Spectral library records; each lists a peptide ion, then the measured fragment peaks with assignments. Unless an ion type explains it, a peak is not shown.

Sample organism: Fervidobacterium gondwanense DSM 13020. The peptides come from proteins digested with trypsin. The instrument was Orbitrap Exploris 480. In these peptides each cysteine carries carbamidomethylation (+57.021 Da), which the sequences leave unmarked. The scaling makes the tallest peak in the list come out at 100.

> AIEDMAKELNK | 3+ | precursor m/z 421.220
1. (129.102 : 40) y1-H2O
2. (147.114 : 17) y1
3. (157.134 : 100) a2
4. (474.743 : 12) y8^2+
5. (530.267 : 14) y9-H2O^2+
6. (539.267 : 14) y9^2+
7. (631.378 : 13) y5
8. (702.415 : 14) y6
9. (948.498 : 14) y8
Confidence: almost certain

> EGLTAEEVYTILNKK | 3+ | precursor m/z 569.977
1. (136.075 : 43) immonium Y
2. (145.097 : 19) int TA-CO
3. (169.061 : 25) b2-H2O
4. (173.092 : 60) int TA
5. (187.070 : 30) b2
6. (201.087 : 31) int AE
7. (259.093 : 32) int EE
8. (330.130 : 29) int AEE
9. (383.195 : 34) b4-H2O
10. (389.250 : 40) y3
11. (431.180 : 19) int TAEE
12. (502.336 : 38) y4
13. (609.833 : 19) y10-H2O^2+
14. (610.343 : 21) y10-NH3^2+
15. (615.412 : 24) y5
16. (618.845 : 32) y10^2+
17. (716.463 : 58) y6
18. (879.539 : 100) y7
19. (978.600 : 43) y8
20. (1107.646 : 31) y9
Confidence: almost certain